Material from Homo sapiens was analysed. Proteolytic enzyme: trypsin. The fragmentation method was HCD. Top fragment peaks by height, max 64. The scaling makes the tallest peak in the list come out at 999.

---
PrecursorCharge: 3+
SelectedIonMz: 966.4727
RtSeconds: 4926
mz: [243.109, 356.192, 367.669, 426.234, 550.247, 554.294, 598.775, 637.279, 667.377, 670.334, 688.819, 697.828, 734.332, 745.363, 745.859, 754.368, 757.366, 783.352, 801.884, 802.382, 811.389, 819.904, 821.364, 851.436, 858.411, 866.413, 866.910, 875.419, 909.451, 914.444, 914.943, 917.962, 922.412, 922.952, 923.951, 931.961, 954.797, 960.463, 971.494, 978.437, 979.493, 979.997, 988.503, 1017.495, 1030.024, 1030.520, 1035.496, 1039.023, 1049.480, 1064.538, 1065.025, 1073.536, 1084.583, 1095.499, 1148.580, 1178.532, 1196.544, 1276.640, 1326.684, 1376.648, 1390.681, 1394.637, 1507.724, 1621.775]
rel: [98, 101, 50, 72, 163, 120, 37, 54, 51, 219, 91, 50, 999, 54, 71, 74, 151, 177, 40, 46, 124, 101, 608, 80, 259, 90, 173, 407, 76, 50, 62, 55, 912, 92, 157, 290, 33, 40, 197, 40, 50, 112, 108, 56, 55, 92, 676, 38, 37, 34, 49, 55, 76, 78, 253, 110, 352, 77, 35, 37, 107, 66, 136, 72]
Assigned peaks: y4 at 550.247, y5 +S at 637.279, y6 +P at 734.332, y6++ at 367.669, y7 +S at 821.364, y8 +T at 922.412, y9 +L at 1035.496, y10 +L at 1148.580, y11 +Q at 1276.640, y12 +N at 1390.681, y15++ +PTL at 851.436, b7 at 783.352, b11 at 1095.499, b12 +T at 1196.544, b12++ at 598.775, b14 +PT at 1394.637, b14++ at 697.828, b15 +L at 1507.724, b15++ at 754.368, b16 +N at 1621.775, b16++ at 811.389, b17++ +Q at 875.419, b18++ +L at 931.961, b19++ +L at 988.503, b20++ +T at 1039.023, y6-CH4SO at 670.334, y7-CH4SO at 757.366, y8-CH4SO at 858.411, y9-CH4SO at 971.494, y9-H2O at 1017.495, y10-CH4SO at 1084.583, y12-CH4SO at 1326.684, b12-H2O at 1178.532, b14-H2O++ at 688.819, b15-H2O++ at 745.363, b15-NH3++ at 745.859, b16-H2O++ at 802.382, b17-H2O++ at 866.413, b17-NH3++ at 866.910, b18-H2O++ at 922.952, b19-H2O++ at 979.493, b19-NH3++ at 979.997, b20-H2O++ at 1030.024, b20-NH3++ at 1030.520, b21-H2O++ at 1073.536, parent-H2O+++ at 960.463, int QN at 243.109, int LNQ at 356.192, int PTLN at 426.234, int PTLNQ at 554.294, int PTLNQL at 667.377
Best match: FAGQNQHPSGATPTLNQLLTSPSPMM(ox)R
How sure: tentative
Other candidates: FAGQNQHPSGATPTLNQLLTSPSPM(ox)MR [tentative]
Same sequence; the site is what is uncertain.
Protein's organism: Homo sapiens
Neutral mass: 2896.396 Da